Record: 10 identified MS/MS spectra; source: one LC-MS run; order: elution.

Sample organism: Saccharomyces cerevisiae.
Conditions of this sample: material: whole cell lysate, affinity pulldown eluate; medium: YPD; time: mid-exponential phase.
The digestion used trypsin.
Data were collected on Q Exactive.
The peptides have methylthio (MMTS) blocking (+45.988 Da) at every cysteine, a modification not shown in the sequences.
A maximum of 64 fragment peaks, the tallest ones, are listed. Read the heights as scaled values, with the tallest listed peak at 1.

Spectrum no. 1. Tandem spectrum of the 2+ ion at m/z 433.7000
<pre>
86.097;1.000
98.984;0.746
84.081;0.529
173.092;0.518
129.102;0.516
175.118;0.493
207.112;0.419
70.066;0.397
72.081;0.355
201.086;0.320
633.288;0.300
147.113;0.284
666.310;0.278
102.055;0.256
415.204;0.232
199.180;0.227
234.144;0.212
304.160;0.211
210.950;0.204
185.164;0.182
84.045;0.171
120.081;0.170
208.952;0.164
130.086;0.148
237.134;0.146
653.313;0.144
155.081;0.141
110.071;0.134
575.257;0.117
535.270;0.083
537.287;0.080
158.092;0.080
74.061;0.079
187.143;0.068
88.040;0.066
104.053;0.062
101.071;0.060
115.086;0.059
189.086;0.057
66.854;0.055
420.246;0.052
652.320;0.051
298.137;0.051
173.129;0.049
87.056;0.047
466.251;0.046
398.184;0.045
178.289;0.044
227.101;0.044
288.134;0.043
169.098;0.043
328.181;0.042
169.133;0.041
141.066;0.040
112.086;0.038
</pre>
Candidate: AEMDSVSK [0.99]
Peak labels: 84.08 = imm. K-NH3, 173.09 = a2, 129.10 = y1-H2O, 72.08 = imm. V, 201.09 = b2, 147.11 = y1, 666.31 = y6, 102.06 = imm. E, 234.14 = y2, 84.05 = imm. E-H2O, 130.09 = y1-NH3, 535.27 = y5, 88.04 = imm. D, 104.05 = imm. M, 420.25 = y4, 398.18 = y7^2+

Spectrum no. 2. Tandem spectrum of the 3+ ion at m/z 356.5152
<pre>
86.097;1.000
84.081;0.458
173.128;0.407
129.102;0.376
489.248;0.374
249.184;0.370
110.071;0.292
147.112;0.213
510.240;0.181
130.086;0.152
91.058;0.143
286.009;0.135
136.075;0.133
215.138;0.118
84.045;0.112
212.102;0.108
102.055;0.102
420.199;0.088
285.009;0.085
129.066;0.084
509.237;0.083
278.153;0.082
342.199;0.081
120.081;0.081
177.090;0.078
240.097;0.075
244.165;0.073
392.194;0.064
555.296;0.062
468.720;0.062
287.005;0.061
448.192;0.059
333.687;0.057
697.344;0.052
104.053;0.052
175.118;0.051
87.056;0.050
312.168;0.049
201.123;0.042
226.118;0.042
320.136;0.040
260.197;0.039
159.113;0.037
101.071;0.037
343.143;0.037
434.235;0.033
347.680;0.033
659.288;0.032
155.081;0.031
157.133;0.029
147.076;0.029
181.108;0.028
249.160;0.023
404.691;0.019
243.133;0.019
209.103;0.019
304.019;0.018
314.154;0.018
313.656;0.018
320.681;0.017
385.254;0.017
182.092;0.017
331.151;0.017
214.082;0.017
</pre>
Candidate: LEQAHPNMK [0.99]
Peak labels: 86.10 = imm. L/I, 84.08 = imm. K-NH3, 129.10 = y1-H2O, 489.25 = y4, 110.07 = imm. H, 147.11 = y1, 130.09 = y1-NH3, 215.14 = a2, 84.05 = imm. E-H2O, 102.06 = imm. E, 420.20 = int. AHPN, 278.15 = y2, 392.19 = y3, 468.72 = y8-H2O^2+, 697.34 = y6, 104.05 = imm. M, 87.06 = imm. N, 101.07 = imm. Q, 343.14 = int. PNM, 404.69 = y7-NH3^2+, 243.13 = b2, 313.66 = y5^2+

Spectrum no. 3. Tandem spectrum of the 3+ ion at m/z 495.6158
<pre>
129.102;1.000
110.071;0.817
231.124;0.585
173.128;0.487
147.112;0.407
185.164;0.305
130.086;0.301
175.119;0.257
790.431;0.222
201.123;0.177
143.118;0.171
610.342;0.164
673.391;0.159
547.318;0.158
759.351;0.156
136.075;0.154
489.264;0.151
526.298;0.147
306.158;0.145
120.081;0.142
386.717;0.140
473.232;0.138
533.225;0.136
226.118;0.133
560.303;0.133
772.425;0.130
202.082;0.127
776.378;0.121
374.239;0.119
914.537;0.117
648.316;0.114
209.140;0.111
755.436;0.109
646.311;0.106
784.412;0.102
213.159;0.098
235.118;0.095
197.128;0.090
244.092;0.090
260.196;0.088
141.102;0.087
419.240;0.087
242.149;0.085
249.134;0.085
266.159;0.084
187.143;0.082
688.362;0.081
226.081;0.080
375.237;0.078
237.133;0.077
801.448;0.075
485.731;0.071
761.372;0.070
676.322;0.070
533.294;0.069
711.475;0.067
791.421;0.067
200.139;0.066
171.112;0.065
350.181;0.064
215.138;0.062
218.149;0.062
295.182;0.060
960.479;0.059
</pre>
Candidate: QVITEQIANDLIK [0.90]
Peak labels: 129.10 = y1-H2O, 147.11 = y1, 130.09 = y1-NH3, 673.39 = y6, 260.20 = y2, 187.14 = y3^2+, 200.14 = a2

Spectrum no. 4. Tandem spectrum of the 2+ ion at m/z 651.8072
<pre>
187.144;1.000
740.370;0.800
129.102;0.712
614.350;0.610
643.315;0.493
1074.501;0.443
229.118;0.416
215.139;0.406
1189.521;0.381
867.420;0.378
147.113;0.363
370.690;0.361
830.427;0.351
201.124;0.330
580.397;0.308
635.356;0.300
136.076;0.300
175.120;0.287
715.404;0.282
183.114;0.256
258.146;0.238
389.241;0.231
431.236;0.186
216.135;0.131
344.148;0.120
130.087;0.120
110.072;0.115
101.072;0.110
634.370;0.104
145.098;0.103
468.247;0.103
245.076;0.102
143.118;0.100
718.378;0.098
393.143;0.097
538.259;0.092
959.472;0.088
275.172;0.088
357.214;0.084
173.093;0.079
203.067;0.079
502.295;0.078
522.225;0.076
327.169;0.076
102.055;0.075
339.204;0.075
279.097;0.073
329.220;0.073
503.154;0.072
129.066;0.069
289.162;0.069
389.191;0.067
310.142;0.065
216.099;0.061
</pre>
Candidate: IDDEDTPQLEK [0.99]
Peak labels: 129.10 = y1-H2O, 614.35 = y5, 1074.50 = y9, 229.12 = b2, 1189.52 = y10, 147.11 = y1, 830.43 = y7, 201.12 = a2, 715.40 = y6, 258.15 = y2-H2O, 389.24 = y3, 344.15 = b3, 130.09 = y1-NH3, 101.07 = imm. Q, 468.25 = int. PQLE, 959.47 = y8, 327.17 = int. TPQ, 102.06 = imm. E, 339.20 = int. PQL

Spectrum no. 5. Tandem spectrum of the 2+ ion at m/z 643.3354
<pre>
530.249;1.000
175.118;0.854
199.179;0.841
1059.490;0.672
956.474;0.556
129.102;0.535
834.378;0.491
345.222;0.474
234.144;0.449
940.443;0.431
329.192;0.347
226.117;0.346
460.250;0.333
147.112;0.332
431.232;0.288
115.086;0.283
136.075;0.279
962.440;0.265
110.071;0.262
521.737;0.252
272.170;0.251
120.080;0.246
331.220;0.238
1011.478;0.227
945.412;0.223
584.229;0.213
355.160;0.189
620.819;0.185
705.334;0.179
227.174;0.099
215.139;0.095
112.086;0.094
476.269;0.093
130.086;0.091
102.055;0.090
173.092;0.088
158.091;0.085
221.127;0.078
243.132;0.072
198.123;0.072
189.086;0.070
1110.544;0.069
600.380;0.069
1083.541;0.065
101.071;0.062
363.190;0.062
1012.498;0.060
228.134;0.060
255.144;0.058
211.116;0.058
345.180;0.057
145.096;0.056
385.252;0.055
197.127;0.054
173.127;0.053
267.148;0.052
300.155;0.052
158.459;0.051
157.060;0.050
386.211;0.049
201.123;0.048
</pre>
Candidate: LIPQENDLESK [0.99]
Peak labels: 530.25 = y9^2+, 199.18 = a2, 1059.49 = y9, 129.10 = y1-H2O, 834.38 = y7, 234.14 = y2, 147.11 = y1, 962.44 = y8, 521.74 = y9-NH3^2+, 945.41 = y8-NH3, 584.23 = int. PQEND, 355.16 = int. PQE, 705.33 = y6, 227.17 = b2, 476.27 = y4, 130.09 = y1-NH3, 102.06 = imm. E, 101.07 = imm. Q, 363.19 = y3

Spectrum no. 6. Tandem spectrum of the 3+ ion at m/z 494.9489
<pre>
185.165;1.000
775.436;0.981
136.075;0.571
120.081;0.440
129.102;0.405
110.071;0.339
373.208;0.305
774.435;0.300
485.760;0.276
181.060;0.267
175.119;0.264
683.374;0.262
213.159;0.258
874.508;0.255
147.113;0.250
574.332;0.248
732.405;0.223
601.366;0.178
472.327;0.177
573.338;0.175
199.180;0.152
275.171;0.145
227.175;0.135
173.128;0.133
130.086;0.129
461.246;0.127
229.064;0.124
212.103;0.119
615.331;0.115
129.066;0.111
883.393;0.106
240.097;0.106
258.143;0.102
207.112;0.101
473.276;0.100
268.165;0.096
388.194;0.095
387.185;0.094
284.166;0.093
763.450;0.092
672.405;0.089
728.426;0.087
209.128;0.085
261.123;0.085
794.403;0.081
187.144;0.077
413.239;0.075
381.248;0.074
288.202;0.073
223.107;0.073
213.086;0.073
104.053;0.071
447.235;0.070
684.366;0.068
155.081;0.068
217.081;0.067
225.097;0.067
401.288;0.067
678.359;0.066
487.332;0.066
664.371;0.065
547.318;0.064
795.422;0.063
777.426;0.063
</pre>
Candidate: KAPYLVQPNVPEK [0.90]
Peak labels: 136.08 = imm. Y, 129.10 = y1-H2O, 373.21 = y3, 683.37 = y6, 147.11 = y1, 573.34 = b5, 130.09 = y1-NH3, 258.14 = y2-H2O, 672.41 = b6, 794.40 = y7-NH3, 447.24 = y8-NH3^2+

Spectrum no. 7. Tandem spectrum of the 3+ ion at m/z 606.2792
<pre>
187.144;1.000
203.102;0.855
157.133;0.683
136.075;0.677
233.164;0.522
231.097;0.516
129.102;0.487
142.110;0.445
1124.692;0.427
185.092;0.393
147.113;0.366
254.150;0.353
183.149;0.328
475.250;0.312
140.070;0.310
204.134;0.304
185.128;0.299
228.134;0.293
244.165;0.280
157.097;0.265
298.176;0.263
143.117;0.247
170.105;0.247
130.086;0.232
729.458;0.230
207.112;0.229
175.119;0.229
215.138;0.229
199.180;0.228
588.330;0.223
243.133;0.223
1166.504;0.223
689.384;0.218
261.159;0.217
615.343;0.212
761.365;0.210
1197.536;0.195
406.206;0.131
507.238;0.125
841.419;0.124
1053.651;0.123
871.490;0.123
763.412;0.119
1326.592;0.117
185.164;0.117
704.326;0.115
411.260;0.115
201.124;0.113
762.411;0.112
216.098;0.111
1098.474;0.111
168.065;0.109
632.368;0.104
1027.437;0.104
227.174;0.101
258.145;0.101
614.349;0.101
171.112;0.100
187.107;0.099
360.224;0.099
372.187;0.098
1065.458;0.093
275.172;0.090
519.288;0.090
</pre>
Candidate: TEFIECTNAFNEKPK [0.99]
Peak labels: 203.10 = a2, 231.10 = b2, 129.10 = y1-H2O, 147.11 = y1, 244.17 = y2, 130.09 = y1-NH3, 615.34 = y5, 1197.54 = y10, 1326.59 = y11, 762.41 = y6

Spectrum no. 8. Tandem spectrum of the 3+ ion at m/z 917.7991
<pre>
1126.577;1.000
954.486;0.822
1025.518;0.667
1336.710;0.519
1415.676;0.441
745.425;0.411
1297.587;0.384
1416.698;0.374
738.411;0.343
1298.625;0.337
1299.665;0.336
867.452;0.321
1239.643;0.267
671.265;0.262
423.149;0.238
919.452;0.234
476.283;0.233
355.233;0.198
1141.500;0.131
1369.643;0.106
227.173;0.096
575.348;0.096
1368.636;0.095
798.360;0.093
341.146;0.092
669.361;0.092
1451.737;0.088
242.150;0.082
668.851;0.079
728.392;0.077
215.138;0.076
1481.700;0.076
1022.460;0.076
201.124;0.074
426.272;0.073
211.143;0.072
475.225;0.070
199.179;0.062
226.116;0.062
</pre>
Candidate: KLLNEFPQDSENPLTASEYVTSIR [0.90]
Peak labels: 1126.58 = y10, 954.49 = y8, 1025.52 = y9, 1336.71 = y12, 1415.68 = b12, 745.43 = b6, 738.41 = y6, 867.45 = y7, 1239.64 = y11, 671.27 = int. PQDSEN, 476.28 = y4, 227.17 = int. LL, 575.35 = y5, 341.15 = int. PQD, 668.85 = y12^2+, 728.39 = b6-NH3, 215.14 = int. LT, 201.12 = int. VT, 211.14 = int. PL, 199.18 = int. LL-CO, 226.12 = int. PQ

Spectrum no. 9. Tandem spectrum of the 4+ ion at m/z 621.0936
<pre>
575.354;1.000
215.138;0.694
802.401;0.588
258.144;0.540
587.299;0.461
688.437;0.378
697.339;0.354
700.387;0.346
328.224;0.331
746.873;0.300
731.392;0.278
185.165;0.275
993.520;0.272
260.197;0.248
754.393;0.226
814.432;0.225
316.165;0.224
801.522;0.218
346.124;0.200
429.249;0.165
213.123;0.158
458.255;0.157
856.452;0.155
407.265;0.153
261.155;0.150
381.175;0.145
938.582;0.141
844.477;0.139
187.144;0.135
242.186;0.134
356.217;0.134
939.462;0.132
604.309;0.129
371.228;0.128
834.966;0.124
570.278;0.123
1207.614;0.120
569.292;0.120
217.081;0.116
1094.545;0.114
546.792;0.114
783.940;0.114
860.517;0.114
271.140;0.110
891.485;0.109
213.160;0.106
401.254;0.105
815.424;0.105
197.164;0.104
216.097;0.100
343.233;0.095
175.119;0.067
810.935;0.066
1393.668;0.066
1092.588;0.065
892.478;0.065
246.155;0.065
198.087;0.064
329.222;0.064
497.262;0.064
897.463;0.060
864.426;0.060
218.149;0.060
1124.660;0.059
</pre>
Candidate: KLTDEINTAQDKWHLLPAFLK [0.99]
Peak labels: 575.35 = y5, 587.30 = b5, 688.44 = y6, 700.39 = b6, 993.52 = b17-H2O^2+, 260.20 = y2, 814.43 = b7, 316.17 = int. PAF, 801.52 = y7, 346.12 = int. TDE, 429.25 = int. LPAF, 458.26 = b4, 407.27 = y3, 938.58 = y8, 242.19 = b2, 570.28 = b5-NH3, 569.29 = b5-H2O, 783.94 = y13^2+, 891.49 = y15^2+, 343.23 = b3, 897.46 = b15^2+, 1124.66 = y9

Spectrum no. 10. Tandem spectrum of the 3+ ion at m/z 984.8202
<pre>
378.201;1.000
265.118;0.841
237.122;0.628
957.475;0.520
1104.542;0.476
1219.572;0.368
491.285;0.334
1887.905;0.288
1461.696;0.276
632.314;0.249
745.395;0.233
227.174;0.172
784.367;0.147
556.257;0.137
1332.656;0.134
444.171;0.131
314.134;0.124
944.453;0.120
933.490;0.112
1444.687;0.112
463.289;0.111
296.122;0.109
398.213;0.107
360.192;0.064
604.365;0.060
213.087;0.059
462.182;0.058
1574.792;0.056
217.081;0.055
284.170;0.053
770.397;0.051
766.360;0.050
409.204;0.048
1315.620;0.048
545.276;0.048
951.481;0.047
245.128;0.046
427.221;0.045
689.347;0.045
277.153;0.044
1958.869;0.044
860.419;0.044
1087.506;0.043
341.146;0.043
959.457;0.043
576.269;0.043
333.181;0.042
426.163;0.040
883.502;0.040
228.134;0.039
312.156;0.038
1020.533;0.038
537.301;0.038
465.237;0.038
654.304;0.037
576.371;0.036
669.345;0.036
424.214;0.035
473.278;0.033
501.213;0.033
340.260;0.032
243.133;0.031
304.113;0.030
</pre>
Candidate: TYLLISESSAPDTIELDFPDISFNHK [0.99]
Peak labels: 378.20 = b3, 265.12 = b2, 237.12 = a2, 957.48 = y8, 1104.54 = y9, 1219.57 = y10, 491.29 = b4, 1887.91 = y16, 1461.70 = y12, 632.31 = y5, 745.40 = y6, 227.17 = int. LL, 556.26 = int. PDTIE, 1332.66 = y11, 314.13 = int. PDT, 944.45 = y16^2+, 463.29 = a4, 296.12 = int. PDT-H2O, 398.21 = y3, 360.19 = b3-H2O, 604.37 = b5, 213.09 = int. PD, 1574.79 = y13, 217.08 = int. SE, 284.17 = y2, 1315.62 = y11-NH3, 545.28 = y4, 245.13 = int. FP, 277.15 = int. YL, 860.42 = y7, 1087.51 = y9-NH3, 576.37 = a5, 669.35 = int. PDTIEL, 473.28 = b4-H2O, 340.26 = int. LLI, 243.13 = int. IE, 304.11 = int. SES